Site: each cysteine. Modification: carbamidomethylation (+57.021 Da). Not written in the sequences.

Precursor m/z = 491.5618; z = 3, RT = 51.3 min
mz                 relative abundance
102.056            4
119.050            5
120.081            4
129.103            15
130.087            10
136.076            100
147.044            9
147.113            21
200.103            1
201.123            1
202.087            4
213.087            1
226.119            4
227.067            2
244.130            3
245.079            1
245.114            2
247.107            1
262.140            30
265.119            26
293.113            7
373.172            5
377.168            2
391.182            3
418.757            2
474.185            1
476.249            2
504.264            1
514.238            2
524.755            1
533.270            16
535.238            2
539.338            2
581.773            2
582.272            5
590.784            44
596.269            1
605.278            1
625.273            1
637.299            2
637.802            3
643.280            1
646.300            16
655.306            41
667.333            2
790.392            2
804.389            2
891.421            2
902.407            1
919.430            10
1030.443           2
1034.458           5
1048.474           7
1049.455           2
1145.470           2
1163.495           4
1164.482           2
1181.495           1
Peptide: YEDNQRYLEDK 99%
Modifications: none; Chemical formula: C63H93N17O24; Monoisotopic mass: 1471.6579 Da; Precursor error: +3.8 ppm; Explained intensity: 79%; Bond coverage: 9 of 10; Protein match: Laminin subunit beta-1 (LAMB1, P07942); Residues: 1747-1757
Fragment ions:
mz,ion
102.056,immonium E
129.103,y1-H2O
130.087,y1-NH3
136.076,immonium Y
147.113,y1
227.067,int ED-H2O
244.130,y2-H2O
245.079,int ED
245.114,y2-NH3
262.140,y2
265.119,a2
293.113,b2
373.172,y3-H2O
391.182,y3
476.249,y7++
504.264,y4
514.238,int DNQR
524.755,y8-NH3++
533.270,y8++
581.773,y9-H2O++
582.272,y9-NH3++
590.784,y9++
646.300,y10-H2O++
655.306,y10++
667.333,y5

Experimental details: Organism(s): Homo sapiens. Sample conditions: material: colorectal tissue, microdissected cells (FFPE); clinical group: cancer. Peptides were generated by digestion with trypsin. Ions fragmented via HCD.